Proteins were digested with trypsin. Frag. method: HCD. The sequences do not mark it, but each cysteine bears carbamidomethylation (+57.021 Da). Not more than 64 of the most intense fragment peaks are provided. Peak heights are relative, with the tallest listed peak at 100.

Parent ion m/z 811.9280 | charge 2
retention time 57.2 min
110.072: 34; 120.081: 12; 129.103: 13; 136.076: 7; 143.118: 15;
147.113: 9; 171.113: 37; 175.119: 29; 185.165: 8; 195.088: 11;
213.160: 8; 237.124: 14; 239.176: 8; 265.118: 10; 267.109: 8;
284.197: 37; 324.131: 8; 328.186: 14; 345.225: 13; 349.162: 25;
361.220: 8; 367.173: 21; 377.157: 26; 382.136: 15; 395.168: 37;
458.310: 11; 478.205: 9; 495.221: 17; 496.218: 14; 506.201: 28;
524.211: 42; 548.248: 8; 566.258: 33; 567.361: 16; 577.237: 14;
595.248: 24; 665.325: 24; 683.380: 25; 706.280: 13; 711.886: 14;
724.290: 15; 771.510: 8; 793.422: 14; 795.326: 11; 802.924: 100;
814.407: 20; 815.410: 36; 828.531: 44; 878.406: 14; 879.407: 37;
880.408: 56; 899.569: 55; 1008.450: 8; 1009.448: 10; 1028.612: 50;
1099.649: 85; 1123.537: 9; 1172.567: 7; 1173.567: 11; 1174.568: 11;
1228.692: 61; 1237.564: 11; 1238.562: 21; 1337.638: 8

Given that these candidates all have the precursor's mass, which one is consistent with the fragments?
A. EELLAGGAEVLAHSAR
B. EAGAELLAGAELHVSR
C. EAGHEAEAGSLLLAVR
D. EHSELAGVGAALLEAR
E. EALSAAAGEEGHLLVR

C, which is EAGHEAEAGSLLLAVR.

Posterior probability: 0.99
Peak assignments: 175.119 (y1) | 345.225 (y3) | 458.310 (y4) | 771.510 (y7) | 828.531 (y8) | 899.569 (y9) | 1028.612 (y10) | 1099.649 (y11) | 1228.692 (y12) | 683.380 (y13^2) | 711.886 (y14^2) | 395.168 (b4) | 524.211 (b5) | 595.248 (b6) | 724.290 (b7) | 795.326 (b8) | 377.157 (b4-18) | 506.201 (b5-18) | 577.237 (b6-18) | 706.280 (b7-18) | 367.173 (a4) | 496.218 (a5) | 802.924 (precursor-18^2) | 143.118 (internal AV-28) | 171.113 (internal AV) | 195.088 (internal GH) | 267.109 (internal HE) | 284.197 (internal LAV) | 324.131 (internal GHE) | 110.072 (immonium H)